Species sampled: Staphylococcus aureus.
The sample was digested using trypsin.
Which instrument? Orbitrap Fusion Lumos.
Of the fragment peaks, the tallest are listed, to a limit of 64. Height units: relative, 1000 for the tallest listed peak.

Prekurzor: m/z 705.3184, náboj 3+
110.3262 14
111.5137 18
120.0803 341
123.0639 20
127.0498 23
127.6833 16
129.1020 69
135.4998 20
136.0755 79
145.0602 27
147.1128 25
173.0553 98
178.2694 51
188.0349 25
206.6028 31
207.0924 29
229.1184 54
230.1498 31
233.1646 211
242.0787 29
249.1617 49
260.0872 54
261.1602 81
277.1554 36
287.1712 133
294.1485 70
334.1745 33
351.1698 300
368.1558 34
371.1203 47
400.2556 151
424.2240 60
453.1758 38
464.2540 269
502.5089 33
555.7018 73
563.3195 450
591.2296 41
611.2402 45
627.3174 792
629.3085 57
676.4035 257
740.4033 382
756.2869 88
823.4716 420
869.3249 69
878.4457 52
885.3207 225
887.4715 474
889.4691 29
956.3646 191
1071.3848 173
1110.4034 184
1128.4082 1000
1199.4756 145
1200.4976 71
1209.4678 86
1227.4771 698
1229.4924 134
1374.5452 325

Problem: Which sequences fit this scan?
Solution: DGSEETHEADGVFIYIGM[Oxidation]K
How sure: 99%

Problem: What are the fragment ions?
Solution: Imm-F at 120.0803 | y1-H2O at 129.1020 | Imm-Y at 136.0755 | a2 at 145.0602 | y1 at 147.1128 | b2 at 173.0553 | y2-CH4SO at 230.1498 | int. FI-CO at 233.1646 | b3-H2O at 242.0787 | int. IY-CO at 249.1617 | b3 at 260.0872 | int. FI at 261.1602 | int. IY at 277.1554 | y3-CH4SO at 287.1712 | y2 at 294.1485 | int. YIG at 334.1745 | y3 at 351.1698 | int. ETH at 368.1558 | b4-H2O at 371.1203 | y4-CH4SO at 400.2556 | int. FIY at 424.2240 | int. HEAD at 453.1758 | y4 at 464.2540 | b11-H2O^2 at 555.7018 | y5-CH4SO at 563.3195 | y5 at 627.3174 | y6-CH4SO at 676.4035 | y6 at 740.4033 | b7 at 756.2869 | y7-CH4SO at 823.4716 | b8 at 885.3207 | y7 at 887.4715 | b9 at 956.3646 | b10 at 1071.3848 | b11-H2O at 1110.4034 | b11 at 1128.4082 | a12 at 1199.4756 | b12-H2O at 1209.4678 | b12 at 1227.4771 | b13 at 1374.5452